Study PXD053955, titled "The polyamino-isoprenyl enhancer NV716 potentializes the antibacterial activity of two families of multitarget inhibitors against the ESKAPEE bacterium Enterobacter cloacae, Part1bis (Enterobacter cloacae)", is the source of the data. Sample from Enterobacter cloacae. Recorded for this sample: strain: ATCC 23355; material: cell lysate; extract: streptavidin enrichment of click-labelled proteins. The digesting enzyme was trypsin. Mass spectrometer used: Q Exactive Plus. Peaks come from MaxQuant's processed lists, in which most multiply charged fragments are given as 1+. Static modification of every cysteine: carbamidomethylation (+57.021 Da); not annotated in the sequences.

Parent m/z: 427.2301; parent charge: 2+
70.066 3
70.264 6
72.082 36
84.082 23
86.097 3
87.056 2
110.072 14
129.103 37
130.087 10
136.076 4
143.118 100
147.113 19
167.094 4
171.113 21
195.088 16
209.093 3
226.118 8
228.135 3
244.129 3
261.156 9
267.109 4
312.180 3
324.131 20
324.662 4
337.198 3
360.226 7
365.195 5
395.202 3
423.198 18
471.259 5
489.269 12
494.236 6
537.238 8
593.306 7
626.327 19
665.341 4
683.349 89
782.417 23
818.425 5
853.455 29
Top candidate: AVGHEVNK
Conf.: 99%
Modified residues: none | Molecular formula: C36H60N12O12 | Calculated monoisotopic mass: 852.4454 Da | Mass error: +0.3 ppm | Cleavages seen: 7 of 7 | Precursor neutral mass: 852.446 Da
Interpreted peaks: {"y1": 147.113, "y2": 261.156, "y3": 360.226, "y4": 489.269, "y5": 626.327, "y6": 683.349, "y7": 782.417, "b2": 171.113, "b3": 228.135, "b4": 365.195, "b5": 494.236, "b6": 593.306, "y1-H2O": 129.103, "y1-NH3": 130.087, "y2-NH3": 244.129, "y4-H2O": 471.259, "y6-H2O": 665.341, "a2": 143.118, "a4": 337.198, "prec": 853.455, "GH-CO internal": 167.094, "GH internal": 195.088, "HE internal": 267.109, "GHE internal": 324.131, "VGHE internal": 423.198, "V immonium": 72.082, "K-NH3 immonium": 84.082, "N immonium": 87.056, "H immonium": 110.072}